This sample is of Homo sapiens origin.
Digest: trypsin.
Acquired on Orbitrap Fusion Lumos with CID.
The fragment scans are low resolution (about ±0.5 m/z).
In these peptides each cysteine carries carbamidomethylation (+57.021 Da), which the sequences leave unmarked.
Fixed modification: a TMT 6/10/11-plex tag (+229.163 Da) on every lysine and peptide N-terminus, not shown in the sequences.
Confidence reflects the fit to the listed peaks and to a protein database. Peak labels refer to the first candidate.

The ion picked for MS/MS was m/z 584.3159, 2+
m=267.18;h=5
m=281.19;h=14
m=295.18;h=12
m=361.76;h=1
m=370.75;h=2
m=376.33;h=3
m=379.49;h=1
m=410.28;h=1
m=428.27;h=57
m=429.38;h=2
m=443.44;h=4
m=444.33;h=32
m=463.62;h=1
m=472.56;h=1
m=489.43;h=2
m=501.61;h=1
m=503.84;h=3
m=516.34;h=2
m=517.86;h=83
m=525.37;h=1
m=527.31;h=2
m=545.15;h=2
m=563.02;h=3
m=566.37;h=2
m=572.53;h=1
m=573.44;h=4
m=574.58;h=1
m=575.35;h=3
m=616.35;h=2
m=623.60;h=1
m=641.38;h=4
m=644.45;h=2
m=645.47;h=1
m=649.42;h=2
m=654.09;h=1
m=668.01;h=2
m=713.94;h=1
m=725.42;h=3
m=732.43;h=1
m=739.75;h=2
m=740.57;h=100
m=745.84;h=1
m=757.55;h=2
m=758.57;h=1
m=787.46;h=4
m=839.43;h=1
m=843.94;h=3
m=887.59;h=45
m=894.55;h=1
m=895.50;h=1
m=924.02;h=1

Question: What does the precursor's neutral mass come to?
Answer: Applying (m/z − 1.00728) × 2 yields 1166.617 Da.

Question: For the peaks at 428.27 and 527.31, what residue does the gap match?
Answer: The spacing of 99.04 matches valine (V), whose residue mass is 99.07.

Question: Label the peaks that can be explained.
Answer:
y2 +FD	281.19
y3 +F	428.27
y4 +V	527.31
y6 +PT	725.42
b2 +VN	443.44
b4 +PT	641.38
b5 +V	740.57
b6 +F	887.59
parent-18^2+	575.35
y3 iso1	429.38

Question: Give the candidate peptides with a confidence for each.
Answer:
1. VNPTVFFD (very high)

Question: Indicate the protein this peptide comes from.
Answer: Peptidyl-prolyl cis-trans isomerase A (PPIA, P62937), residues 2 to 9.

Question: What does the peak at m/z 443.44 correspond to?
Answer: mz=443.44; ion=b2; description=the first 2 residues (VN), charge 1+

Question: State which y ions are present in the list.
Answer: y2, y3, y4 and y6.